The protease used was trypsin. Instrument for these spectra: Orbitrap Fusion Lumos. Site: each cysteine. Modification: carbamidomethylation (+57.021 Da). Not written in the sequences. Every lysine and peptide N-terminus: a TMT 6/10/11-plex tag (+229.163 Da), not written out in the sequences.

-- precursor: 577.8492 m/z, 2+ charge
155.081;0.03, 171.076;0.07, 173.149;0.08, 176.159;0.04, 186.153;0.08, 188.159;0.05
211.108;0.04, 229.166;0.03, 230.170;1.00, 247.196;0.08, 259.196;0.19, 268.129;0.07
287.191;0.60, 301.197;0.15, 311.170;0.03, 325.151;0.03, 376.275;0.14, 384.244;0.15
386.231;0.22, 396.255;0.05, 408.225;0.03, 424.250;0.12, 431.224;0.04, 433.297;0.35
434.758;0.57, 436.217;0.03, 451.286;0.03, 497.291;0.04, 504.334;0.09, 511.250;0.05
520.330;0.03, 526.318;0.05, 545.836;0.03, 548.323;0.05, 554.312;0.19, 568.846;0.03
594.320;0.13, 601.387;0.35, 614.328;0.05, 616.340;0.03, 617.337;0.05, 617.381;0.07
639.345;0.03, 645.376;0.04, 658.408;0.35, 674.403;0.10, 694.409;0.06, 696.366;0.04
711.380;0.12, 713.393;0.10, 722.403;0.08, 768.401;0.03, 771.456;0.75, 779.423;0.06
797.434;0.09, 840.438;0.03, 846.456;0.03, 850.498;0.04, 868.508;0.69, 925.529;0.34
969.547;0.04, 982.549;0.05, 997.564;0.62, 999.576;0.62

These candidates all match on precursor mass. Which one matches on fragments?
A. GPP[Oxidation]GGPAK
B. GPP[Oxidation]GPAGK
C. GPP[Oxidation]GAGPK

B - GPP[Oxidation]GPAGK. How many b and y ions match? 13 for A, 16 for B and 13 for C.

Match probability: 0.90
Fragment annotation:
internal GP: 155.081
internal P[Oxidation]G: 171.076
internal PP[Oxidation]: 211.108
intact tag: 230.170
a1: 259.196
internal PP[Oxidation]G: 268.129
b1: 287.191
y4^2+: 301.197
y1: 376.275
b2: 384.244
y6^2+: 386.231
y2: 433.297
y7^2+: 434.758
internal PP[Oxidation]GPA: 436.217
b3: 497.291
y3: 504.334
a4: 526.318
b4: 554.312
p-H2O^2+: 568.846
y4: 601.387
y5: 658.408
a6: 694.409
b6: 722.403
y6: 771.456
b7: 779.423
y7: 868.508